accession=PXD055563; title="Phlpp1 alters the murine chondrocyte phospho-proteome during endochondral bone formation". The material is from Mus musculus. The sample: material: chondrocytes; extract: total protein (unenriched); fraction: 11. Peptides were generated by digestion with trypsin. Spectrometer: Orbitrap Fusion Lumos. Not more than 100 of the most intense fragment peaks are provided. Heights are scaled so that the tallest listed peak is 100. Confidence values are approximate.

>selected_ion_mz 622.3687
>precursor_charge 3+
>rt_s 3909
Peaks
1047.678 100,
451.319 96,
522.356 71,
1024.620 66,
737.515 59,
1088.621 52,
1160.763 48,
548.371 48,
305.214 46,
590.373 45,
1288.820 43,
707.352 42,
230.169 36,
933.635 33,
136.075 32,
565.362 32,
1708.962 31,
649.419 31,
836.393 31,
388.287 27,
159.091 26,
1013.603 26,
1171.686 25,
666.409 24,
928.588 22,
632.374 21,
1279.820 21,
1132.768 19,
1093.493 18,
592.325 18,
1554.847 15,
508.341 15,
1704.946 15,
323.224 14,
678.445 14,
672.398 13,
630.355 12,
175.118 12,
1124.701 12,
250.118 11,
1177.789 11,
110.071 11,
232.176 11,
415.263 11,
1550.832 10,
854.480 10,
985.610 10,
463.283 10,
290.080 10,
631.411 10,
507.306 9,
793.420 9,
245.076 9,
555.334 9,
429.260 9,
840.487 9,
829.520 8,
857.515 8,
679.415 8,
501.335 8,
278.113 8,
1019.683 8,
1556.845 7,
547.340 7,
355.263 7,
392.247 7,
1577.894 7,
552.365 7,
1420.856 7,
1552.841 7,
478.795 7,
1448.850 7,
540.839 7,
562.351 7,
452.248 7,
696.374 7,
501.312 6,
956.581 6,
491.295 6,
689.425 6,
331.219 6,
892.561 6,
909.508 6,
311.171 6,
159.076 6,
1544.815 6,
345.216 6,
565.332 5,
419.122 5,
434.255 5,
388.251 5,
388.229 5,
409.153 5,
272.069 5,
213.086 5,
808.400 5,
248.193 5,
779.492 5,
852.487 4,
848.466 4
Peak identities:
  451.32 y1
  305.21 cleaved tag
  565.36 y3
  159.09 immonium W
  1013.60 b7
  666.41 y4
  928.59 a6
  508.34 y2
  672.40 b3-NH3
  985.61 a7
  507.31 b7^2+
  429.26 b5^2+
  840.49 b5-NH3
  829.52 a5
  857.52 b5
  478.80 b6^2+
  956.58 b6
  689.43 b3
  909.51 y6
  345.22 b3^2+
  852.49 y5
Possible identities:
* [+304.2071]-RVEPAVGWTGGK[+304.2071] | 0.99
PTMs: a TMTpro tag on the N-terminus and a TMTpro tag on K12
Intensity explained: 22%
Bond coverage: 8 of 11
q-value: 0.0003
Species: Mus musculus
Neutral mass: 1864.084 Da
Order not fixed by the main ion series: R1-E3, P4-A5